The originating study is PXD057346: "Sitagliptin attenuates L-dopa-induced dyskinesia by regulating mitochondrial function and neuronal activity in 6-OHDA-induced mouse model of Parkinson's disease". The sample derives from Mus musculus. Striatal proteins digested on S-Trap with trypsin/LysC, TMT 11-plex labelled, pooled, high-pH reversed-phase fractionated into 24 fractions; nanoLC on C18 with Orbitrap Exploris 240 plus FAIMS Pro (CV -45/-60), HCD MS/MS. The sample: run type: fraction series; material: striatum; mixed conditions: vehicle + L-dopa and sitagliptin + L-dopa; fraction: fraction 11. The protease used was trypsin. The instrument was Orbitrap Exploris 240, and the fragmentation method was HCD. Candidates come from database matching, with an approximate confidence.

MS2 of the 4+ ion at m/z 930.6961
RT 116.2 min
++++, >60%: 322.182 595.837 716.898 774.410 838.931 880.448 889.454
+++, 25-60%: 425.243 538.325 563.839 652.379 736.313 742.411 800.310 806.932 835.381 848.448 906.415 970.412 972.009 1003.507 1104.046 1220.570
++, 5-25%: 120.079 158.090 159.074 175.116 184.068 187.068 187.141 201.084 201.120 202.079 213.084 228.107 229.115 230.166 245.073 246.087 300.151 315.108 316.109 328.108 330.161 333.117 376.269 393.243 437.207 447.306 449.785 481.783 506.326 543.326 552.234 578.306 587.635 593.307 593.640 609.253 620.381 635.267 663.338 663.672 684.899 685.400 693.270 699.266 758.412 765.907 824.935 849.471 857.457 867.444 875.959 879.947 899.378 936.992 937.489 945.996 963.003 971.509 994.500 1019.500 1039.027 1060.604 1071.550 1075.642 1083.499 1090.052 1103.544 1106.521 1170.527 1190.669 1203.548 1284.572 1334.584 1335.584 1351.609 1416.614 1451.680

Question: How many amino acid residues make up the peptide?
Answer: 28 residues in total.

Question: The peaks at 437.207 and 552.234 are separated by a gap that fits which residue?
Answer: Difference 115.027, in line with aspartate (D) (residue mass 115.027).

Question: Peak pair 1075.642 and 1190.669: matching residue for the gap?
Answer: Taking the difference yields 115.027, in agreement with aspartate (D), residue mass 115.027.

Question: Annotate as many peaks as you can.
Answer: {"175.116": "y1 +R", "322.182": "y2 +F", "437.207": "y3 +D", "552.234": "y4 +D", "699.266": "y5 +M(+15.99)", "800.310": "y6 +T", "899.378": "y7 +V", "970.412": "y8 +A", "1083.499": "y9 +L", "1170.527": "y10 +S", "1284.572": "y11 +N", "849.471": "b3 +(+229.16)-K(+229.16)M(+15.99)D", "425.243": "b3(2+)", "481.783": "b4(2+) +L", "1075.642": "b5 +I", "538.325": "b5(2+)", "1190.669": "b6 +D", "595.837": "b6(2+)", "652.379": "b7(2+) +L", "716.898": "b8(2+) +E", "774.410": "b9(2+) +D", "838.931": "b10(2+) +E", "889.454": "b11(2+) +T", "945.996": "b12(2+) +I", "1003.507": "b13(2+) +D", "1039.027": "b14(2+) +A", "1103.544": "b15(2+) +E", "158.090": "y1-NH3", "635.267": "y5-CH4SO", "736.313": "y6-CH4SO", "835.381": "y7-CH4SO", "906.415": "y8-CH4SO", "1019.500": "y9-CH4SO", "1220.570": "y11-CH4SO", "1351.609": "y12-CH4SO", "880.448": "b11-H2O(2+)", "936.992": "b12-H2O(2+)", "937.489": "b12-NH3(2+)", "994.500": "b13-H2O(2+)", "159.074": "int DA-CO", "184.068": "int NS-H2O", "187.068": "int DA", "201.084": "int AE", "201.120": "int SL", "202.079": "int NS", "229.115": "int DL", "245.073": "int ED", "246.087": "int MN", "300.151": "int IDA", "315.108": "int MNS-H2O", "316.109": "int DAE", "330.161": "int TID", "333.117": "int MNS", "120.079": "imm. F", "230.166": "intact tag", "1104.046": "b15(2+) M+1"}

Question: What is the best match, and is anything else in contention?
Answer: (+229.16)-K(+229.16)M(+15.99)DLIDLEDETIDAEVMNSLAVTM(+15.99)DDFR
Match probability: 0.99

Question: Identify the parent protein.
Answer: Transitional endoplasmic reticulum ATPase (Vcp, Q01853), residues 426 to 453.